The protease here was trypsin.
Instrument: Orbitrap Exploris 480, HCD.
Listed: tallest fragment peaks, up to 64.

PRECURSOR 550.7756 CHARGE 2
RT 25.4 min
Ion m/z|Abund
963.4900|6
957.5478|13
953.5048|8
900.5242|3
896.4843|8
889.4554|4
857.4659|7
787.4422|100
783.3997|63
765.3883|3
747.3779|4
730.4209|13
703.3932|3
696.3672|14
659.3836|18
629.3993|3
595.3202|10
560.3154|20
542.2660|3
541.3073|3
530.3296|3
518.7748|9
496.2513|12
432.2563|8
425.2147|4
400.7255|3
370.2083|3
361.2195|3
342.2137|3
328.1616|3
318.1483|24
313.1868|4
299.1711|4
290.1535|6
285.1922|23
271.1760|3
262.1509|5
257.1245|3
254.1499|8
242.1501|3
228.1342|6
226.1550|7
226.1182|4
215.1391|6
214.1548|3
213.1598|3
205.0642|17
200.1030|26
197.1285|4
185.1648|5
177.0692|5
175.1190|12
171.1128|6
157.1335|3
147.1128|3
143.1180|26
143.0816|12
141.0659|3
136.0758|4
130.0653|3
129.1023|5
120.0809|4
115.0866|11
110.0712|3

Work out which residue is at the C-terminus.
R, arginine.

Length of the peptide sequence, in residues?
It contains 10 residues.

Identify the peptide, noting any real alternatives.
M(ox)GISTVASYR
Match probability: 0.99
Also possible: n/a

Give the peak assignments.
136.0758: Imm-Y | 141.0659: b2-CH4SO | 175.1190: y1 | 177.0692: a2 | 205.0642: b2 | 254.1499: b3-CH4SO | 290.1535: a3 | 318.1483: b3 | 425.2147: y3 | 496.2513: y4 | 518.7748: prec-CH4SO 2+ | 542.2660: prec-NH3 2+ | 595.3202: y5 | 696.3672: y6 | 765.3883: y7-H2O | 783.3997: y7 | 896.4843: y8 | 953.5048: y9